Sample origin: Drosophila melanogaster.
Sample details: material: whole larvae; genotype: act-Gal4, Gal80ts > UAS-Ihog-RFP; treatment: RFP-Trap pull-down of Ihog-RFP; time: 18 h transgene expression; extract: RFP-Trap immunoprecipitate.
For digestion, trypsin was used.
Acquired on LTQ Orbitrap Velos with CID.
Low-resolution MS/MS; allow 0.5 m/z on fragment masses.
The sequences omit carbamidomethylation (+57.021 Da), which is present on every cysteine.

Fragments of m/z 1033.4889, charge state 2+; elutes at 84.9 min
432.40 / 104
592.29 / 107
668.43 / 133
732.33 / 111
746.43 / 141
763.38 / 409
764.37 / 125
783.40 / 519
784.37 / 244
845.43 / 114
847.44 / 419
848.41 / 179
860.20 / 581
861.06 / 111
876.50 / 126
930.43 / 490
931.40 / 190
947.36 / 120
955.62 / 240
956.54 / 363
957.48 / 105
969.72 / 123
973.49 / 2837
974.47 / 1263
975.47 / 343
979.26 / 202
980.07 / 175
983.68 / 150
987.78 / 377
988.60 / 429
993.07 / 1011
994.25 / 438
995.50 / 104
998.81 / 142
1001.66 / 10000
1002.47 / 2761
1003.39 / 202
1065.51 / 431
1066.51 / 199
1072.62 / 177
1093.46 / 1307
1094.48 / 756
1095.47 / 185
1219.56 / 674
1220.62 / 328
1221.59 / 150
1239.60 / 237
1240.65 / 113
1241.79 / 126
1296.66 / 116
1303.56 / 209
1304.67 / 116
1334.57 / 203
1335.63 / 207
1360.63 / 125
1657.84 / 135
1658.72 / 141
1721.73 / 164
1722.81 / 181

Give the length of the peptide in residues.
Its length is 18 residues.

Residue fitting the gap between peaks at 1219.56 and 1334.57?
The two peaks differ by 115.01; this matches aspartate (D), residue mass 115.03.

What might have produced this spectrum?
M(+15.99)AELRDDFVPLGNCSPTK (prob. 99%)

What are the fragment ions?
y7 at 763.38, y7+i at 764.37, b7 at 847.44, b7+i at 848.41, y9-17 at 956.54, y9-17+i at 957.48, y9 at 973.49, y9+i at 974.47, a9 at 1065.51, b9 at 1093.46, b9+i at 1094.48, y11 at 1219.56, y11+i at 1220.62, b11 at 1303.56, b11+i at 1304.67, y12 at 1334.57, y12+i at 1335.63, b12 at 1360.63, b15 at 1721.73, b15+i at 1722.81

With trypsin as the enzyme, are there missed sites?
The peptide has 1, after R5.

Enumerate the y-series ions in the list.
y7, y9, y11 and y12.

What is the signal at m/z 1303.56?
The peak at m/z 1303.56 comes from b11, that is, the first 11 residues (MAELRDDFVPL), charge 1+.